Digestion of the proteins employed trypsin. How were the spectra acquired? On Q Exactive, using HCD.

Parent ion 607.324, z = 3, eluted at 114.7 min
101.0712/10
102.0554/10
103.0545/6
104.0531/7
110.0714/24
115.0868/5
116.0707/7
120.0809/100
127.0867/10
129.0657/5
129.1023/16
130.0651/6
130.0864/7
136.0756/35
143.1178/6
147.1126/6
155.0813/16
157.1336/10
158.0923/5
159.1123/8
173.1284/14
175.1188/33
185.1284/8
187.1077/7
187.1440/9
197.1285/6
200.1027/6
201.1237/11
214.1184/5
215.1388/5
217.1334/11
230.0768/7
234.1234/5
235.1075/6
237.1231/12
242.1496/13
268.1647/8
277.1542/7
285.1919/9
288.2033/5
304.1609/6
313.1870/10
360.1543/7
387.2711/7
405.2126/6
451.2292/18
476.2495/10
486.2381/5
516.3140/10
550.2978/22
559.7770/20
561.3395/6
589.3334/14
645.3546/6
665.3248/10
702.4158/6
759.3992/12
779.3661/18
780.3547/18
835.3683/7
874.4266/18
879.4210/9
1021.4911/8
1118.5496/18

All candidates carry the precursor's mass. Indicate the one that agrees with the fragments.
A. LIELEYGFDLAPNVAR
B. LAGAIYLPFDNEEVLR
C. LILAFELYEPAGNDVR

Best fit: B

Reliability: 0.99
Assigned peaks: 101.07 (internal AG-28), 102.06 (E immonium), 120.08 (F immonium), 129.07 (internal AG), 136.08 (Y immonium), 157.13 (a2), 158.09 (y1-17), 175.12 (y1), 185.13 (b2), 200.10 (internal AGA), 230.08 (internal DN), 242.15 (b3), 277.15 (internal IY), 285.19 (a4), 288.20 (y2), 313.19 (b4), 360.15 (internal PFD), 387.27 (y3), 405.21 (internal GAIY), 516.31 (y4), 559.78 (y9^2), 561.34 (a6), 589.33 (b6), 645.35 (y5), 702.42 (b7), 759.40 (y6), 874.43 (y7), 1021.49 (y8), 1118.55 (y9)